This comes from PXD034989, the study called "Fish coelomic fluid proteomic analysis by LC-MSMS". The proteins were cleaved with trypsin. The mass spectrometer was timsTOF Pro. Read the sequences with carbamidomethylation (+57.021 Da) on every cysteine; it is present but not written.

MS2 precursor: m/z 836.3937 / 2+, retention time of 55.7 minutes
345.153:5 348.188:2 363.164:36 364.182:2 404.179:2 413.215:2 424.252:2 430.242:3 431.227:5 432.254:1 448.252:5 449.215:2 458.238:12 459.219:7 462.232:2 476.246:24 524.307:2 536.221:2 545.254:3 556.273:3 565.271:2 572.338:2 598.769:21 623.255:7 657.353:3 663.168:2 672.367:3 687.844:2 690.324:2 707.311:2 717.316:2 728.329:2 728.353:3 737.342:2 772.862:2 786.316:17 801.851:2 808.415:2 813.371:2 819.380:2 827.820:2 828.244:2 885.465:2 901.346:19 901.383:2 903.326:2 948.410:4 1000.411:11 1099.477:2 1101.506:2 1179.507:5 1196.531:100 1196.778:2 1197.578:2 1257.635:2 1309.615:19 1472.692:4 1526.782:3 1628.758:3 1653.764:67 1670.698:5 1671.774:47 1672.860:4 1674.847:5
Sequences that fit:
1. QAYLPVVDYSNCSR	99%
Modifications: only the fixed ones | Elemental formula: C72H110N20O24S | Calculated monoisotopic mass: 1670.7723 Da | Error: +0.4 ppm | Cleavages seen: 8 of 13 | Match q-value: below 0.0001 | Order not fixed by the main ion series: Q1-Y3, N11-R14
Peak annotations: 536.22 is y4 | 623.26 is y5 | 786.32 is y6 | 901.35 is y7 | 1000.41 is y8 | 1099.48 is y9 | 1196.53 is y10 | 598.77 is y10^2 | 1309.62 is y11 | 363.16 is b3 | 476.25 is b4 | 672.37 is b6 | 1179.51 is y10-NH3 | 728.33 is y12-NH3^2 | 345.15 is b3-H2O | 458.24 is b4-H2O | 459.22 is b4-NH3 | 556.27 is b5-NH3 | 448.25 is a4 | 1671.77 is precursor | 348.19 is internal-AYL